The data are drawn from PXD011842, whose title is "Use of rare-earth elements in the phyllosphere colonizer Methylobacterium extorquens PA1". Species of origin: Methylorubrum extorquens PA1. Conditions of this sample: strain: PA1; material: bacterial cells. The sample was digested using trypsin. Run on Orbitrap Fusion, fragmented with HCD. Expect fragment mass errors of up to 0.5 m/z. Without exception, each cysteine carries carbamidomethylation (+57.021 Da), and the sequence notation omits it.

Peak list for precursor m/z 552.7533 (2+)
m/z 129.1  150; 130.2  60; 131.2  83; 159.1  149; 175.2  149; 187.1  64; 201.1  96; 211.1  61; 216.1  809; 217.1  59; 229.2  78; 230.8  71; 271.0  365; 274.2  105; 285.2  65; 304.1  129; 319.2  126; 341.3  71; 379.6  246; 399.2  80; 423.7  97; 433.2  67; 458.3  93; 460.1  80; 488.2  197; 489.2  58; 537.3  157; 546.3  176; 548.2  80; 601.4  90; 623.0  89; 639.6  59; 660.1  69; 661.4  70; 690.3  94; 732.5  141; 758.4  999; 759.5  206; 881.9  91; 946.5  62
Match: TGGMPDLEER
Match confidence: 0.99
Runners-up: none
Modified residues: none | Calculated monoisotopic mass: 1103.4917 Da | Backbone bonds with an ion: 8 of 9 | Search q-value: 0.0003 | Observed mass: 1103.492 Da
Ion assignments: 131.2 [a2], 159.1 [b2], 175.2 [y1], 216.1 [b3], 304.1 [y2], 319.2 [a4], 379.6 [y6(2+)], 433.2 [y3], 546.3 [y4], 661.4 [y5], 758.4 [y6], 759.5 [y6 iso1], 946.5 [y8]